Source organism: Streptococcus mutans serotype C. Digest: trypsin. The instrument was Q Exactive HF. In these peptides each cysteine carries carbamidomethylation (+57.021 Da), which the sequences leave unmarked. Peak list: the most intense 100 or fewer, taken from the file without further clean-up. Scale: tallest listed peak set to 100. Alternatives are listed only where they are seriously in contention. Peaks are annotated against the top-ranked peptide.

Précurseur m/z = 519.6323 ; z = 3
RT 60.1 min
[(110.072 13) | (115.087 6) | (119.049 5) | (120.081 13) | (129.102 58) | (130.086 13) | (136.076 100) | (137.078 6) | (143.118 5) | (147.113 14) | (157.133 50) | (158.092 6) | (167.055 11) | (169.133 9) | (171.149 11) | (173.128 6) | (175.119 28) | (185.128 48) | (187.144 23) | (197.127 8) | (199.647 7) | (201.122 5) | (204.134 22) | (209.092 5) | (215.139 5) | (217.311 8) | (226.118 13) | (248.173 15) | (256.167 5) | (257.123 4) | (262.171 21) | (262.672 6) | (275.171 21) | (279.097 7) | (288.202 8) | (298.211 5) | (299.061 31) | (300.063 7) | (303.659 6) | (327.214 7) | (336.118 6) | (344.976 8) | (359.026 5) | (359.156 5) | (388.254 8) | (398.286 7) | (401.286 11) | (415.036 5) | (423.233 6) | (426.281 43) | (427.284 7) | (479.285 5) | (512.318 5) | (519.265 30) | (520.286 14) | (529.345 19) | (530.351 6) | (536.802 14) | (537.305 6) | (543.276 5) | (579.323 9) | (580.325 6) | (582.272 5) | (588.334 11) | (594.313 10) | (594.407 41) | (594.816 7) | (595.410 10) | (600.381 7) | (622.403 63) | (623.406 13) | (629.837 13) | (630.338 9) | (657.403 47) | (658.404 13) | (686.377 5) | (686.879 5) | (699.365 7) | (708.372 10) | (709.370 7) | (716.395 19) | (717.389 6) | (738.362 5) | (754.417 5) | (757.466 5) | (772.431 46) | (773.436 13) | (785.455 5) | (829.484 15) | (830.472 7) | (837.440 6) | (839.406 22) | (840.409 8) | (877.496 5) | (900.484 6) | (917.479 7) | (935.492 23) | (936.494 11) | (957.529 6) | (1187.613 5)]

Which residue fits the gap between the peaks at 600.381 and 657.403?
The residue mass of glycine (G) is 57.021, which matches the gap of 57.022.

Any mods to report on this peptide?
No, none.

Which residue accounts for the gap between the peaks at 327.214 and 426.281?
The spacing comes out at 99.067. That corresponds to valine (V), residue mass 99.068.

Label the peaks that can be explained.
175.12 [y1 +R]; 288.20 [y2 +L]; 401.29 [y3 +I]; 529.35 [y4 +Q]; 600.38 [y5 +A]; 657.40 [y6 +G]; 772.43 [y7 +D]; 935.49 [y8 +Y]; 327.21 [b3 +GRI]; 426.28 [b4 +V]; 262.17 [b5++ +P]; 622.40 [b6 +V]; 900.48 [b8 +YD]; 158.09 [y1-NH3]; 512.32 [y4-NH3]; 754.42 [y7-H2O]; 917.48 [y8-H2O]; 398.29 [a4]; 594.41 [a6]; 257.12 [GAQ internal]; 336.12 [YDG internal]; 136.08 [Imm-Y]; 137.08 [Imm-Y iso1]; 262.67 [b5++ iso1]; 427.28 [b4 iso1]; 530.35 [y4 iso1]; 595.41 [a6 iso1]; 623.41 [b6 iso1]; 658.40 [y6 iso1]; 773.44 [y7 iso1]; 936.49 [y8 iso1]

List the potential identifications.
GRIVPVYDGAQILR (90%)

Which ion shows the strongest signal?
The peak at m/z 136.076 is the ion Imm-Y, which here means the immonium ion of tyrosine.

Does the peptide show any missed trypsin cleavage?
Missed after R2; count 1.

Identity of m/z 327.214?
Ion: b3. m/z: 327.214. Corresponds to the first 3 residues (GRI), charge 1+.

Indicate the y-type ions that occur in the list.
y1, y2, y3, y4, y5, y6, y7 and y8.